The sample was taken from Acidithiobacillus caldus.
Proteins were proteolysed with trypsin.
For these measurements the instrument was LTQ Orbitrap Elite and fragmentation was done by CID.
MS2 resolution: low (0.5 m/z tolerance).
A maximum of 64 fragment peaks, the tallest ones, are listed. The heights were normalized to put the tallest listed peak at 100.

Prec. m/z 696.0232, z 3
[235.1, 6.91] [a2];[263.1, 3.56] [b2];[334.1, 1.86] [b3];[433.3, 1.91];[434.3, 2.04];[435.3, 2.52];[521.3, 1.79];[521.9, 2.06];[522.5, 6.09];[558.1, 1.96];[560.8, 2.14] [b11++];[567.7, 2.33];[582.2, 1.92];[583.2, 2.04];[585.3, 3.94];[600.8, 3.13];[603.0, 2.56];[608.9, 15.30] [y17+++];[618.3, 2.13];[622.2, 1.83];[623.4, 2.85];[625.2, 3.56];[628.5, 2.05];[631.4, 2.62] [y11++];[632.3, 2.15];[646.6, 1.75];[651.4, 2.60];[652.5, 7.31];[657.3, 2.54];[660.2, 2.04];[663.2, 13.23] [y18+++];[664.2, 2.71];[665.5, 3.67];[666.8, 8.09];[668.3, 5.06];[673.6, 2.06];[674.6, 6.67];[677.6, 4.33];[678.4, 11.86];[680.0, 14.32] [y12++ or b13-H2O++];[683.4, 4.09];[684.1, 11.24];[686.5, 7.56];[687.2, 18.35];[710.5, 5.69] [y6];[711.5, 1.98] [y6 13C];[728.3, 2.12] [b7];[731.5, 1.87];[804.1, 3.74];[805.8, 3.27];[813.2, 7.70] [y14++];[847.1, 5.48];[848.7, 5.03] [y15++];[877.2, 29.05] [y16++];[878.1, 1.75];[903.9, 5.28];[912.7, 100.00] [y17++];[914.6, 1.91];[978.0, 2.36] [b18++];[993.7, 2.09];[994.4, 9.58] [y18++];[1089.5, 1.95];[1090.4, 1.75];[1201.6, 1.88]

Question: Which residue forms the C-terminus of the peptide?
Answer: Leucine or isoleucine, i.e. L/I.

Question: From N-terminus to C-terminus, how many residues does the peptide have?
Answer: It has 19 residues.

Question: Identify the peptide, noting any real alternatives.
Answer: VYAGAEHPHSAQQPRPLDI
Est. probability: 99%

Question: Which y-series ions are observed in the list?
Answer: y6, y11, y14, y15, y16, y17 and y18.